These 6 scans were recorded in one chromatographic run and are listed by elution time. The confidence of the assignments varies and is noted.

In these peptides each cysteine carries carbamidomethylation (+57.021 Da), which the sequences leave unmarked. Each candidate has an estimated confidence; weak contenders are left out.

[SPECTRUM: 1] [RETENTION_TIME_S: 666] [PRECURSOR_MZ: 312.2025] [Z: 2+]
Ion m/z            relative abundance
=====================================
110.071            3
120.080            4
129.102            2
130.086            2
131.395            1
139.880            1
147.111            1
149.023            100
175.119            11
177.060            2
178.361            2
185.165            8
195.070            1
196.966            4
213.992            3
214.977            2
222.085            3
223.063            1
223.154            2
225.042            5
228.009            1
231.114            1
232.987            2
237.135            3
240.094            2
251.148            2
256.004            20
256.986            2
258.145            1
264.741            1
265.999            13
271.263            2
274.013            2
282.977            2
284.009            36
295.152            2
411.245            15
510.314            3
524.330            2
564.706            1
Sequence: not identified

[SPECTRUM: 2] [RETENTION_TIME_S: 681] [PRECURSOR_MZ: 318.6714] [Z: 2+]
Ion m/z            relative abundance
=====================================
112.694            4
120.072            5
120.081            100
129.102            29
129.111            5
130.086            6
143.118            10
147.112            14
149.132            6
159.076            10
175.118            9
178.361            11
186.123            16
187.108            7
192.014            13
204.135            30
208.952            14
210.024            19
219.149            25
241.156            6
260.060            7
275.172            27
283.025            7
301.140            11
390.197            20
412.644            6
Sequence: unknown

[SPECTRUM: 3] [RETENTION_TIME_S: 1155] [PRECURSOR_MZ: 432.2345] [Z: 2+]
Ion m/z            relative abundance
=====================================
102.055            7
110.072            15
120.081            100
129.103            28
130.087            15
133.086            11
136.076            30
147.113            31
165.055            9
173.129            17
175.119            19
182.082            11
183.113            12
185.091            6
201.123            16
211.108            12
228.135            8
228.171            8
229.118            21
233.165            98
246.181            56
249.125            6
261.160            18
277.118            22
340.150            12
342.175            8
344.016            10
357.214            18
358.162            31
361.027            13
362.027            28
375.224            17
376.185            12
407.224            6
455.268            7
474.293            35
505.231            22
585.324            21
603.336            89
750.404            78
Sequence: (+42.01)-AYILGER
Confidence: unlikely, 25%
Ions assigned:
mz,ion
175.12,y1 +R
750.40,y6
277.12,b2 +(+42.01)-AY
249.13,a2
102.06,immonium E
136.08,immonium Y

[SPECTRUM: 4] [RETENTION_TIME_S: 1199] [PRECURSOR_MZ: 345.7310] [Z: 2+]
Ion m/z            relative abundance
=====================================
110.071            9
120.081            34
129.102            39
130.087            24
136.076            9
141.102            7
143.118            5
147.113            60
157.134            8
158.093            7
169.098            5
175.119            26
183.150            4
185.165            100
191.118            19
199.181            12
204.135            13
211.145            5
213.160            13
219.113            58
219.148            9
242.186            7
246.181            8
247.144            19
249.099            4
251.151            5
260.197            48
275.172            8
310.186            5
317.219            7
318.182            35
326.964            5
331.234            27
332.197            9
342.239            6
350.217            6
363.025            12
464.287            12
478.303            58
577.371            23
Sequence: unassigned

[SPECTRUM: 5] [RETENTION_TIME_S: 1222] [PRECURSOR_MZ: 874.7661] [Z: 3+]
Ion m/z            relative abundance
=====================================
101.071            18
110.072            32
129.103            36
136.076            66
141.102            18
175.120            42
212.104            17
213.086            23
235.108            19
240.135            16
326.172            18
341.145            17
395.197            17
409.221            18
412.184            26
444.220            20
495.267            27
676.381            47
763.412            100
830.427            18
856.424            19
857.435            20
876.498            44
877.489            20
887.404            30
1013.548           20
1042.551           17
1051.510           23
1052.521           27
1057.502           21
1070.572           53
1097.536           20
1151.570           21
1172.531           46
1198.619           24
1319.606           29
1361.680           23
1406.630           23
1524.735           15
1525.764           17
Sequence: no reliable match
Some peaks fit a peptide that may have been co-isolated: APNEKDGGDLVYYQGHISPGIYAR, charge 3, m/z 874.10; its peaks: y1 175.12, y3 409.22, b4 412.18, y6 676.38, y7 763.41, y8 876.50, y9 1013.55, y10 1070.57

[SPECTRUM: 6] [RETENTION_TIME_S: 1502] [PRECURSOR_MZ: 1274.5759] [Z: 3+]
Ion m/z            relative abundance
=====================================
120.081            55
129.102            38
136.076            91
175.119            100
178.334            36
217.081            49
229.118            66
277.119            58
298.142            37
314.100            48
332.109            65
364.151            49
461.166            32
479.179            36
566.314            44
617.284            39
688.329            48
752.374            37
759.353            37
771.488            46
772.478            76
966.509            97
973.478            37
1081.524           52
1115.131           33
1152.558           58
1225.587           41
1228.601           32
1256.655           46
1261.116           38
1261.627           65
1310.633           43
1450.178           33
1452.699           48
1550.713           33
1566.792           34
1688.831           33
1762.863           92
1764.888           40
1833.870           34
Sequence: no reliable match

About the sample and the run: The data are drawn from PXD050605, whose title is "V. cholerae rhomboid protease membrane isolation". Taxon: Vibrio cholerae O1 biovar El Tor str. N16961. Experimental condition: strain: N16961; material: membrane fraction; fraction: gel band 10. The digestion used trypsin. The measurements were made on Orbitrap Fusion Lumos.